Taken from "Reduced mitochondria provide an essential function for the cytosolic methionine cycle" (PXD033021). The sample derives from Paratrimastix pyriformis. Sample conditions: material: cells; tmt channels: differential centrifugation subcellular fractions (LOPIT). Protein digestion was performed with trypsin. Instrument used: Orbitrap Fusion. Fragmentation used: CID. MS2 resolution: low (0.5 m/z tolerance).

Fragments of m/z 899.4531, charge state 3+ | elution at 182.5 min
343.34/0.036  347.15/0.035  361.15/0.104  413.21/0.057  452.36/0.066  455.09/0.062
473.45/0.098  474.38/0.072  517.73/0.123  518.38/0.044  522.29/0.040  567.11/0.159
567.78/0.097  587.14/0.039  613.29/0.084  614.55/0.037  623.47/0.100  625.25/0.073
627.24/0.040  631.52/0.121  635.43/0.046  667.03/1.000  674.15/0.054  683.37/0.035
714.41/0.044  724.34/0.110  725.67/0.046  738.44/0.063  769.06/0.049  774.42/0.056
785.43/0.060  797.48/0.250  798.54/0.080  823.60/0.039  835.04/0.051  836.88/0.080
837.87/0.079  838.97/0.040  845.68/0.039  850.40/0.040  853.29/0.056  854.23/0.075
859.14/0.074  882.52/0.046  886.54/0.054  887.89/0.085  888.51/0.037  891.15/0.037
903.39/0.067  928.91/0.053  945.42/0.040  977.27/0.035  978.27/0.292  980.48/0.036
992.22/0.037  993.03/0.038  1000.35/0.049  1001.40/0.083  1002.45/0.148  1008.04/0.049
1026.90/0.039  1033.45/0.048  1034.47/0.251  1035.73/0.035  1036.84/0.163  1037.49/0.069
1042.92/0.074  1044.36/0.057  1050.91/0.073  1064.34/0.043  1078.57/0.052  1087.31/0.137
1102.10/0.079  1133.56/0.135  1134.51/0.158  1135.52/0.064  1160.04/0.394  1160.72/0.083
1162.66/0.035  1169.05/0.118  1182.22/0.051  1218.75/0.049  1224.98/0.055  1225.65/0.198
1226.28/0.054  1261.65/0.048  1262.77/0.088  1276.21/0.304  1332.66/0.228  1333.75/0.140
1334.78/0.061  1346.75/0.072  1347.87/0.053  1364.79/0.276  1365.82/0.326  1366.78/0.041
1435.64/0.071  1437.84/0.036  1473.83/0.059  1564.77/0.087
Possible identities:
#1 [+229.1629]-MLDANEMVQAPDELSVVTYLTQ [almost certain]
Elemental formula: C114[13C]4H191N26[15N]O40S2 | Calculated monoisotopic mass: 2695.3288 Da | Precursor error: +3.2 ppm | Backbone bonds with an ion: 10 of 21 | Taxon: Paratrimastix pyriformis | Precursor neutral mass: 2695.337 Da | Order taken from the database: M1-N5, P11-V16, L20-Q22
Fragment matches:
m/z 724.34: y6
m/z 1364.79: y12
m/z 1435.64: y13
m/z 774.42: b5
m/z 903.39: b6
m/z 1034.47: b7
m/z 517.73: b7^2
m/z 1133.56: b8
m/z 1261.65: b9
m/z 631.52: b9^2
m/z 1332.66: b10
m/z 667.03: b10^2
m/z 1036.84: b17^2
m/z 1087.31: b18^2
m/z 1169.05: b19^2
m/z 1134.51: y10-H2O
m/z 361.15: y3 or b1
m/z 1135.52: y10-H2O iso1
m/z 1333.75: b10 iso1